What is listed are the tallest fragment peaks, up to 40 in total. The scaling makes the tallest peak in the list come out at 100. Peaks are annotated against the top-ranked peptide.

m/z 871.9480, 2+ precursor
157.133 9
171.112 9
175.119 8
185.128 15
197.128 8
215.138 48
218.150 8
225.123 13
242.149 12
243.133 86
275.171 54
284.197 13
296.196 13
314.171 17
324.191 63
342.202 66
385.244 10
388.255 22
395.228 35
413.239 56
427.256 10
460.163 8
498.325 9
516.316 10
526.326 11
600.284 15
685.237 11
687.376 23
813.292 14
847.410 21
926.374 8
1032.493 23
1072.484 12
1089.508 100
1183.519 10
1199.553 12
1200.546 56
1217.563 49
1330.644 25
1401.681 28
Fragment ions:
ion	m/z
internal-AI-CO	157.133
internal-VA	171.112
internal-AI	185.128
a2	215.138
y2	218.150
b2-H2O	225.123
internal-IQ	242.149
b2	243.133
y3	275.171
internal-LVA	284.197
b3-H2O	324.191
b3	342.202
a4	385.244
y4	388.255
b4-H2O	395.228
b4	413.239
internal-QC[Carbamidomethyl]GN	460.163
a5	498.325
y5	516.316
b5	526.326
y7	687.376
y8	847.410
y10	1032.493
y11-NH3	1072.484
y11	1089.508
y12-NH3	1200.546
y12	1217.563
y13	1330.644
y14	1401.681
Candidates:
- ELVAIQGGQC[Carbamidomethyl]GNQIGAK (almost certain)
Modifications: carbamidomethylation on C10
Formula: C72H123N23O25S
Calculated monoisotopic mass: 1741.8781 Da
Matched intensity: 88%
Bonds covered: 12 of 16
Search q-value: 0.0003
Neutral mass: 1741.881 Da

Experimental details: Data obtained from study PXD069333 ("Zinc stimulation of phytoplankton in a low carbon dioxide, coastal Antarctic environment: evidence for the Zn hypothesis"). Sample conditions: organism: marine phytoplankton community (marine metagenome); material: seawater particulate biomass on GFF filter; setting: coastal Antarctic surface ocean, shipboard incubation; treatment: unamended control. The peptides come from proteins digested with trypsin. The instrument was Orbitrap Fusion.